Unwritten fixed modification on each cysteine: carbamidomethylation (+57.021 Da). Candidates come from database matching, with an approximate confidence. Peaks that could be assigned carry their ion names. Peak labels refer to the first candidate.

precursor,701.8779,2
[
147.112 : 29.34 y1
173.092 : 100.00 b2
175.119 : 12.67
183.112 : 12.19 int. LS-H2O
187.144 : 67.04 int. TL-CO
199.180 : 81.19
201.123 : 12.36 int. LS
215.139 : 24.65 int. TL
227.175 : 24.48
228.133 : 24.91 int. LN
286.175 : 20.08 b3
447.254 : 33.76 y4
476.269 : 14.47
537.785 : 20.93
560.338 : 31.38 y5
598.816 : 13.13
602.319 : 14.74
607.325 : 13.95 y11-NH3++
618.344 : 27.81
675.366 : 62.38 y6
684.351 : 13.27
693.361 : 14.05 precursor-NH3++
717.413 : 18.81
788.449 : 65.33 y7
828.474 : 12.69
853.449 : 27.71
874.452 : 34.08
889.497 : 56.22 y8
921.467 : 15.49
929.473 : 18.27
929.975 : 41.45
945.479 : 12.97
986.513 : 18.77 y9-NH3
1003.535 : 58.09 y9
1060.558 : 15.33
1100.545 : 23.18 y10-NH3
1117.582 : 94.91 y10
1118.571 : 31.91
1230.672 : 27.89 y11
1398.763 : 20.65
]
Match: TALNNTLDLSNVK, probability 99%
Elemental formula: C59H103N17O22
Calculated monoisotopic mass: 1401.7464 Da
Precursor mass error: -3.6 ppm
Cleavages seen: 9 of 12
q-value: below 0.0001
Source protein: WASH complex subunit 5 (Washc5, A0A9J7K1W0)
Neutral mass: 1401.741 Da
Order not shown by the fragments: T1-A2, S10-V12
Likely also present: LIQPDHPQISQQVAASLEK, charge 3, m/z 701.38; its peaks: b2 227.175, y4 476.269, y6 618.344, y7 717.413, y10 1060.558, y13 1398.763

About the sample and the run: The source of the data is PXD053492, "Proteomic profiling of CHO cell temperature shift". In terms of species, the sample is from Cricetulus griseus. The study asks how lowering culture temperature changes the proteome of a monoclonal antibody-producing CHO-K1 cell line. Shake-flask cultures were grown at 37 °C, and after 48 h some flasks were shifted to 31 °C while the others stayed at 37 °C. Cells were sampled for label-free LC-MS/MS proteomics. Conditions of this sample: strain: CHO-K1 (monoclonal antibody producing); material: cells; medium: SFM-II; treatment: 37 °C (no shift). Digestion enzyme: trypsin. Instrument: Orbitrap Eclipse; fragmentation: HCD.